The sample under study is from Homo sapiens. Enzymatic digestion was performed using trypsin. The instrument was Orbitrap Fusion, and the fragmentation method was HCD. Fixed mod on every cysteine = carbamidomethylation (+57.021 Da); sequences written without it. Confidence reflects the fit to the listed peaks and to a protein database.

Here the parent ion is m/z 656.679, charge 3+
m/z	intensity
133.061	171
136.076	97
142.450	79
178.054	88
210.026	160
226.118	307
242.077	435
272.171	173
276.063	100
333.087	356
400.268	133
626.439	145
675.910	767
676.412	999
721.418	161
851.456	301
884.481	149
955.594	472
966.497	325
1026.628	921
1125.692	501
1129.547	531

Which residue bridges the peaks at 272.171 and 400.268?
Gap: 128.097 | Match: lysine (K) | Residue mass: 128.095

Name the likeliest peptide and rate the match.
1) DCGLGDPQVASELLLKPR (99%)

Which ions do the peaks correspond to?
* 676.41 = y12 2+ M+1
* 1026.63 = y9
* 675.91 = y12 2+
* 1125.69 = y10
* 955.59 = y8
* 333.09 = b3
* 226.12 = int. PQ
* 272.17 = y2
* 626.44 = y5
* 400.27 = y3
* 276.06 = b2

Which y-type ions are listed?
y2, y3, y5, y8, y9, y10 and y12.

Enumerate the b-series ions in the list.
b2 and b3.

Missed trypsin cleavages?
It has none.